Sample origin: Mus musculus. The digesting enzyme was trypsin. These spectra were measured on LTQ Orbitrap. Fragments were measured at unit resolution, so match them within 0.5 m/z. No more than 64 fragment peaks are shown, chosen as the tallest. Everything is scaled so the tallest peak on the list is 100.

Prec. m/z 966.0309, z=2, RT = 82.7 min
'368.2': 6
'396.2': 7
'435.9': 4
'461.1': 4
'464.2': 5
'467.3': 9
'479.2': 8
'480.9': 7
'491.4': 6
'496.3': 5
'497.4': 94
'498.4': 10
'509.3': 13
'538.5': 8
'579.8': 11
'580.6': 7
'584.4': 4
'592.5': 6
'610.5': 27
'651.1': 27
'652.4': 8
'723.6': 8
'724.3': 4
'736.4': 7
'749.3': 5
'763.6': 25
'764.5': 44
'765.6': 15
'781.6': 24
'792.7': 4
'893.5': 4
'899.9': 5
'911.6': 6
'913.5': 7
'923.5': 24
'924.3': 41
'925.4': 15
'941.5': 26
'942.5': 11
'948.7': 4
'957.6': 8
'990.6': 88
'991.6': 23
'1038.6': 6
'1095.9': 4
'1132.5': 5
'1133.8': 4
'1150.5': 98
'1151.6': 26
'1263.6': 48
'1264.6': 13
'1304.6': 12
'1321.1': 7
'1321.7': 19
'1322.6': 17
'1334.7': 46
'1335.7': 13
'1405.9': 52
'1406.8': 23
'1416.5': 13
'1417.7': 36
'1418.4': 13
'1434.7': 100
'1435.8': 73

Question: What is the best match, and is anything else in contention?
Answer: LGNAGIAALC[Carbamidomethyl]PGLLLPSC[Carbamidomethyl]K[Label:13C(6)]
Estimated probability: 99%

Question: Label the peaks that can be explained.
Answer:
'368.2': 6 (unknown)
'396.2': 7 (b5-17)
'435.9': 4 (unknown)
'461.1': 4 (unknown)
'464.2': 5 (unknown)
'467.3': 9 (unknown)
'479.2': 8 (y4-18)
'480.9': 7 (unknown)
'491.4': 6 (unknown)
'496.3': 5 (unknown)
'497.4': 94 (y4)
'498.4': 10 (unknown)
'509.3': 13 (b6-17)
'538.5': 8 (unknown)
'579.8': 11 (unknown)
'580.6': 7 (unknown)
'584.4': 4 (unknown)
'592.5': 6 (unknown)
'610.5': 27 (y5)
'651.1': 27 (unknown)
'652.4': 8 (unknown)
'723.6': 8 (y6)
'724.3': 4 (unknown)
'736.4': 7 (unknown)
'749.3': 5 (unknown)
'763.6': 25 (b9-18)
'764.5': 44 (b9-17)
'765.6': 15 (b9-17 M+1)
'781.6': 24 (b9)
'792.7': 4 (unknown)
'893.5': 4 (y8)
'899.9': 5 (unknown)
'911.6': 6 (unknown)
'913.5': 7 (a10)
'923.5': 24 (b10-18)
'924.3': 41 (unknown)
'925.4': 15 (unknown)
'941.5': 26 (b10)
'942.5': 11 (b10 M+1)
'948.7': 4 (unknown)
'957.6': 8 (unknown)
'990.6': 88 (y9)
'991.6': 23 (y9 M+1)
'1038.6': 6 (b11)
'1095.9': 4 (unknown)
'1132.5': 5 (y10-18)
'1133.8': 4 (unknown)
'1150.5': 98 (y10)
'1151.6': 26 (y10 M+1)
'1263.6': 48 (y11)
'1264.6': 13 (y11 M+1)
'1304.6': 12 (b14-17)
'1321.1': 7 (unknown)
'1321.7': 19 (b14)
'1322.6': 17 (b14 M+1)
'1334.7': 46 (y12)
'1335.7': 13 (y12 M+1)
'1405.9': 52 (y13)
'1406.8': 23 (y13 M+1)
'1416.5': 13 (unknown)
'1417.7': 36 (unknown)
'1418.4': 13 (unknown)
'1434.7': 100 (b15)
'1435.8': 73 (b15 M+1)

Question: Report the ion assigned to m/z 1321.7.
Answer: You are looking at b14 at m/z 1321.7, which corresponds to the first 14 residues (LGNAGIAALCPGLL), charge 1+.

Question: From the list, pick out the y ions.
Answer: y4, y5, y6, y8, y9, y10, y11, y12 and y13.

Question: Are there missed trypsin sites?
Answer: Count: 0.

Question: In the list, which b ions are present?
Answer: b9, b10, b11, b14 and b15.